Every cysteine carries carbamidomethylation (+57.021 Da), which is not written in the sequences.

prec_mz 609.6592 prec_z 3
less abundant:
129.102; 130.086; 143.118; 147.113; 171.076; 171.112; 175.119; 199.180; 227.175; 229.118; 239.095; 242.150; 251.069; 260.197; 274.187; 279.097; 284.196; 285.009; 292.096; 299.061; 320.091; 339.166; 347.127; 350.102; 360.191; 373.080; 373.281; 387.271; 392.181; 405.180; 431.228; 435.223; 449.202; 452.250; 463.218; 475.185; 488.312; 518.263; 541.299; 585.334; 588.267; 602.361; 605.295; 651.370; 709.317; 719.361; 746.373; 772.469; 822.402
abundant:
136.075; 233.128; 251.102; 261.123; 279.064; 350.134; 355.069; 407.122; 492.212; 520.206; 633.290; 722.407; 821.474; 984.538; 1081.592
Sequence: DM[+31.9898]AGLLLPYVAYDLIK
Probability correct: 85%
Also possible: something else 15%
Mods: dioxidation on M2 | Calculated monoisotopic mass: 1825.9536 Da | Precursor mass error: +1.2 ppm | Share of listed intensity explained: 75% | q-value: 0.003 | Residues the ladder does not order: D1-M2
Annotation:
129.102,y1-18
130.086,y1-17
136.075,Imm-Y
143.118,internal-GL-28
147.113,y1
171.112,internal-GL
199.180,internal-LL-28
227.175,internal-LL
229.118,internal-DL
233.128,internal-PY-28
242.150,internal-AGL
251.069,a2
251.102,internal-YD-28
260.197,y2
261.123,internal-PY
279.064,b2
279.097,internal-YD
284.196,internal-GLL
292.096,internal-M[+31.9898]AG
350.102,b3
350.134,internal-AYD
360.191,internal-PYV
373.281,y3
392.181,internal-YDL
405.180,internal-M[+31.9898]AGL
407.122,b4
431.228,internal-PYVA
449.202,internal-VAYD
463.218,internal-AYDL
488.312,y4
492.212,a5
520.206,b5
541.299,y9^2
605.295,a6
633.290,b6
651.370,y5
709.317,internal-PYVAYD
722.407,y6
746.373,b7
821.474,y7
984.538,y8
1081.592,y9

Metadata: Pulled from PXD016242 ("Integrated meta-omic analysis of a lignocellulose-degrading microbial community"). The sample: organism: SEM1b microbial consortium (Ruminiclostridium thermocellum, Coprothermobacter proteolyticus, Methanothermobacter thermautotrophicus and others); material: cells from culture; medium: spruce cellulose medium; time: 18 h. Digestion was done with trypsin. Fragmentation by HCD; spectra measured on Q Exactive.